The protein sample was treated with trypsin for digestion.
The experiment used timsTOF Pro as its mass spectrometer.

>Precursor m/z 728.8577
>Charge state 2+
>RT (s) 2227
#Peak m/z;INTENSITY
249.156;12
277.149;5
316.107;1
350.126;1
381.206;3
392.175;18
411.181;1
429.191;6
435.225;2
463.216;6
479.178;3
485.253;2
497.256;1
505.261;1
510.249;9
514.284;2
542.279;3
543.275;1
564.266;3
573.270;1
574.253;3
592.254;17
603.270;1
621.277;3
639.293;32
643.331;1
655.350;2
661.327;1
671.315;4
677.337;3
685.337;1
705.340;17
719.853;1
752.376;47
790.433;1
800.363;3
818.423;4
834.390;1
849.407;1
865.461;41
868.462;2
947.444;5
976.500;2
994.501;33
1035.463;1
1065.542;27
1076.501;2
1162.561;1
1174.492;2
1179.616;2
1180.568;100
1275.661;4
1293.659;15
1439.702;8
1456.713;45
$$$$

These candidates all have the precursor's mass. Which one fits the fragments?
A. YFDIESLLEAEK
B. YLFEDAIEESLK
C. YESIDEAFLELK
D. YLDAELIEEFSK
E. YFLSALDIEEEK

D.

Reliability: very strong, 99%
Assignments: a2 at 249.156, b2 at 277.149, y3 at 381.206, b3 at 392.175, int. LDAE at 429.191, b4 at 463.216, int. ELIE at 485.253, y4 at 510.249, a5 at 564.266, b5-H2O at 574.253, b5 at 592.254, y5-H2O at 621.277, y5 at 639.293, b6 at 705.340, parent-H2O++ at 719.853, y6 at 752.376, a7 at 790.433, b7 at 818.423, y7 at 865.461, y8-H2O at 976.500, y8 at 994.501, y9 at 1065.542, b9 at 1076.501, y10-H2O at 1162.561, y10 at 1180.568, y11-H2O at 1275.661, y11 at 1293.659, parent at 1456.713